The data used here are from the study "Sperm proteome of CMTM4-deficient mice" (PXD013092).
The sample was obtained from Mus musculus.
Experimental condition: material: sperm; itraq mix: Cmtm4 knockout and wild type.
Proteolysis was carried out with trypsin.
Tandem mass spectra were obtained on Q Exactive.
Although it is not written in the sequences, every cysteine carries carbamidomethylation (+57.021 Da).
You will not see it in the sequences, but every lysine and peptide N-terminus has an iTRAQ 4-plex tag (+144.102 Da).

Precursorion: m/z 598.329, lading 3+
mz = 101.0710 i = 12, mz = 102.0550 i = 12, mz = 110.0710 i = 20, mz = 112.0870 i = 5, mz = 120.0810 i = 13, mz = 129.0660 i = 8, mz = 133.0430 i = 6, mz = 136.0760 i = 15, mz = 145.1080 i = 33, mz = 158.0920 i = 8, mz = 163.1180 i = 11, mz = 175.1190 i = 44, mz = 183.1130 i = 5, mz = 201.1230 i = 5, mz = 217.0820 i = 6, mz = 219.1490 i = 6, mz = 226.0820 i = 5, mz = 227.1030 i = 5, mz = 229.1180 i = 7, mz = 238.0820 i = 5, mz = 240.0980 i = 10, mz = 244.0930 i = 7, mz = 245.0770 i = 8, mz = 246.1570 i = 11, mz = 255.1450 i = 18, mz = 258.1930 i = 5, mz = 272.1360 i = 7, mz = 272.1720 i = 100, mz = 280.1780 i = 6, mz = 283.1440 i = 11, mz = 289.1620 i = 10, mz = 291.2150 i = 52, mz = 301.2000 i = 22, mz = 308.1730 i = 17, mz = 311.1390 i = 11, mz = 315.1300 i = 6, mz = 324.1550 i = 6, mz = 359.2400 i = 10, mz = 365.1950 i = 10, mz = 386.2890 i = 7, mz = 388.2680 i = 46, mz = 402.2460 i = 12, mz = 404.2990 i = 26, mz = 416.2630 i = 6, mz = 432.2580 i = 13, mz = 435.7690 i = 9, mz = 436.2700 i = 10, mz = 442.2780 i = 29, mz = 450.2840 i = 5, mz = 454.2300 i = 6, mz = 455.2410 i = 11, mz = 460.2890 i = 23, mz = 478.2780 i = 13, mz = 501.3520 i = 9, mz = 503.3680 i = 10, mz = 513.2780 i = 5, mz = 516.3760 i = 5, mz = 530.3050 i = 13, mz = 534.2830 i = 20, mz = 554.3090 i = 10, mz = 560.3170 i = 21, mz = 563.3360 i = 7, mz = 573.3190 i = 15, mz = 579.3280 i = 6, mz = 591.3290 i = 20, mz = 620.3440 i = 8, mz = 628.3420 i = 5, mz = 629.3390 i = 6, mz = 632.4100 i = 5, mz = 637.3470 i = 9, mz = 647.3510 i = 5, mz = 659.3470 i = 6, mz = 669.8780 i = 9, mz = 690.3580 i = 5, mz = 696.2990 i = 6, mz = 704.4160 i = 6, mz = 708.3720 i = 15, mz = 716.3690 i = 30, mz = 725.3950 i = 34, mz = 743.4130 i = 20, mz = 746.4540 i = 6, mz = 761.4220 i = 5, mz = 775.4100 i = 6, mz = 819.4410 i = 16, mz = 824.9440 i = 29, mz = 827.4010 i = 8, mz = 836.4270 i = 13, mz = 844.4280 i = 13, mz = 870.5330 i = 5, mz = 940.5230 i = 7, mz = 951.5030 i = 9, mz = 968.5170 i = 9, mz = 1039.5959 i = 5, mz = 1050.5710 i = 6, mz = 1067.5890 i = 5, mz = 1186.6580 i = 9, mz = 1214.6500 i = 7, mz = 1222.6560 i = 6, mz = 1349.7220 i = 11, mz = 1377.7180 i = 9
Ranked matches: {"YFVTAVSRPGLGEPR": "99%"}
Elemental formula: C79[13C]3H129N22[15N]O22
Cleavages seen: 8 of 14
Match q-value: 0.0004
Precursor neutral mass: 1791.965 Da
Marked peaks: 272.1720 = y2+, 175.1190 = y1+, 725.3950 = y7+, 145.1080 = tag ion, 743.4130 = y14++, 255.1450 = y2-NH3+, 308.1730 = b1+, 136.0760 = Y immonium, 120.0810 = F immonium, 102.0550 = E immonium, 455.2410 = b2+, 554.3090 = b3+, 637.3470 = b4-H2O+, 951.5030 = y9-NH3+, 669.8780 = y13++, 158.0920 = y1-NH3+, 620.3440 = y12++, 280.1780 = a1+, 454.2300 = internal PGLGE, 112.0870 = R-NH3 immonium, 1067.5890 = y10+, 628.3420 = y6+